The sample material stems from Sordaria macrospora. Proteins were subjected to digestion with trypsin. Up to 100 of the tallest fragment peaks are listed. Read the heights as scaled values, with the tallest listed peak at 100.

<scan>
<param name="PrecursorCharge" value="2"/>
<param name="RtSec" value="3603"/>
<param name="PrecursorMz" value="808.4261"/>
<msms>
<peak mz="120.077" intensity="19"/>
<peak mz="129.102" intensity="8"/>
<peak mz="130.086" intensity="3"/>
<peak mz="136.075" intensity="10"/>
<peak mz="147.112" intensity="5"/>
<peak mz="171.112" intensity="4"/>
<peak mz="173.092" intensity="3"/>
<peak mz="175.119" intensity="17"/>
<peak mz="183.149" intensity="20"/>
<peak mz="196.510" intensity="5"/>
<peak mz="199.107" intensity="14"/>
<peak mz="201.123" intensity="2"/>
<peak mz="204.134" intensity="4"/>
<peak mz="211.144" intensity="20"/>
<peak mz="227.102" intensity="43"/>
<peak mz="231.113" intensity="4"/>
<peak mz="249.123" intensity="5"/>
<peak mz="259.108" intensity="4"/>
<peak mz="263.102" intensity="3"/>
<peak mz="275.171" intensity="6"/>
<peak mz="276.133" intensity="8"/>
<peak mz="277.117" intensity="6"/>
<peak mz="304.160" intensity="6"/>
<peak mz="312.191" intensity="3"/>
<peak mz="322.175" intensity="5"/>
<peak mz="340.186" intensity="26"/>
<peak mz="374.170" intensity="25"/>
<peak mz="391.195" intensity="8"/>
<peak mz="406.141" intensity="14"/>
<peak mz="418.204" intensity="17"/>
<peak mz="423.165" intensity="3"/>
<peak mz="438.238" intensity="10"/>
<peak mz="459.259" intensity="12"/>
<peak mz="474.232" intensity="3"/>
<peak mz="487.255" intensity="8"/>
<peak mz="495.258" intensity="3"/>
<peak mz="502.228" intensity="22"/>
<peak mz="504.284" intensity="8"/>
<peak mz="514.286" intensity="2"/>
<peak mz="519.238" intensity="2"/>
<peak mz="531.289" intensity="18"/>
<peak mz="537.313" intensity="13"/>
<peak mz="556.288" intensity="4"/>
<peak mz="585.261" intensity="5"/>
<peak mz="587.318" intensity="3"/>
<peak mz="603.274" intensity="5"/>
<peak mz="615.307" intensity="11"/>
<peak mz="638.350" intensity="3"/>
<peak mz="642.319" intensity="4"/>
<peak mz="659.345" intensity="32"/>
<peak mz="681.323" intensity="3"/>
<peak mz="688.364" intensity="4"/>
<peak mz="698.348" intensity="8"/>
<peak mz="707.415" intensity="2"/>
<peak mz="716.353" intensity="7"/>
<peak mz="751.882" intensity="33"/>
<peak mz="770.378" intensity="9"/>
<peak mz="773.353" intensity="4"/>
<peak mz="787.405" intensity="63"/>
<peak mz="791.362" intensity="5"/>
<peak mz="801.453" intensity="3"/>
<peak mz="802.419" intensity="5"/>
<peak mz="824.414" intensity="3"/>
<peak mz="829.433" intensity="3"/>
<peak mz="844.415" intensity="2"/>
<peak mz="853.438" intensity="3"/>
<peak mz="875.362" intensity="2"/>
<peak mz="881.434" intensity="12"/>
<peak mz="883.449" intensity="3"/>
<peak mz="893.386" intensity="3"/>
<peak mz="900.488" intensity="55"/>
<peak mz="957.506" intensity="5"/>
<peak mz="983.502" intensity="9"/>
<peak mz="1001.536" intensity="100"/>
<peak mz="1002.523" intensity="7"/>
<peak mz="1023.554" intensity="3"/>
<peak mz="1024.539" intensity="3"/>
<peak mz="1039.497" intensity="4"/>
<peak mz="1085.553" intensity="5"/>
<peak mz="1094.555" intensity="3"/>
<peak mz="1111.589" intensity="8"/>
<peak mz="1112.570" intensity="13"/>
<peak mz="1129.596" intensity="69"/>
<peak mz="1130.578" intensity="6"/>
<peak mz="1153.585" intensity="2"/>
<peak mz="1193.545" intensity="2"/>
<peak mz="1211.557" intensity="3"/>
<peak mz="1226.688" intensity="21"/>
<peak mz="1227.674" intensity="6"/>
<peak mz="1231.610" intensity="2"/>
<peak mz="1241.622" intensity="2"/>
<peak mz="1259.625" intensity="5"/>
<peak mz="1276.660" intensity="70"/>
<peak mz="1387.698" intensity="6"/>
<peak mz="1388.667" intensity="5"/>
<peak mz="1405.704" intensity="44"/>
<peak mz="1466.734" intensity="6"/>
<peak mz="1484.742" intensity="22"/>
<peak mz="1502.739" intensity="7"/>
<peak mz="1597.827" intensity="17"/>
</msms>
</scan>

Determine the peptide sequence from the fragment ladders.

The neutral mass of the precursor (m/z 808.4261, 2+) is 1614.838 Da.

y series, read from the C-terminus, starting from water plus a proton (19.018):
y1 175.119: +156.101 = R
y2 304.160: +129.041 = E
y3 418.204: +114.044 = N
y4 531.289: +113.085 = L/I
y5 659.345: +128.056 = Q
y6 787.405: +128.060 = Q
y7 900.488: +113.083 = L/I
y8 1001.536: +101.048 = T
y9 1129.596: +128.060 = Q
y10 1276.660: +147.064 = F
y11 1405.704: +129.044 = E
Delta mass, final y ion to intact peptide (MH+): 210.14 = possibly L/I + P (order not shown)

b ladder (N-terminus first), start = proton (1.007):
b2 211.144: +210.137 = possibly L/I + P (order not shown)
b3 340.186: +129.042 = E
b4 487.255: +147.069 = F
b5 615.307: +128.052 = Q
b6 716.353: +101.046 = T
b8 957.506: +241.153 = possibly L/I + Q (order not shown)
b9 1085.553: +128.047 = Q

That gives [210.137]EFQTLQQLNER; these steps do not settle the rest. Leu and Ile weigh the same, so both are written L.

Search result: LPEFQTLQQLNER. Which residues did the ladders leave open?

LP weighs 210.137, for the gap of 210.137.
The whole peptide comes to 1614.837 Da, against 1614.838 measured.

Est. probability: 99%
Fragment assignments: 175.119 y1 +R; 304.160 y2 +E; 418.204 y3 +N; 531.289 y4 +L; 659.345 y5 +Q; 787.405 y6 +Q; 900.488 y7 +L; 1001.536 y8 +T; 1129.596 y9 +Q; 1276.660 y10 +F; 1405.704 y11 +E; 751.882 y12^2+ +P; 211.144 b2 +LP; 340.186 b3 +E; 487.255 b4 +F; 615.307 b5 +Q; 716.353 b6 +T; 957.506 b8 +LQ; 1085.553 b9 +Q; 642.319 y5-17; 770.378 y6-17; 1111.589 y9-18; 1112.570 y9-17; 1259.625 y10-17; 1387.698 y11-18; 1388.667 y11-17; 1484.742 y12-18; 322.175 b3-18; 698.348 b6-18; 183.149 a2; 312.191 a3; 459.259 a4; 587.318 a5; 688.364 a6; 199.107 int(PE-28); 227.102 int(PE); 249.123 int(EF-28); 259.108 int(EF-18); 276.133 int(FQ); 277.117 int(EF); 374.170 int(PEF); 502.228 int(PEFQ); 603.274 int(PEFQT)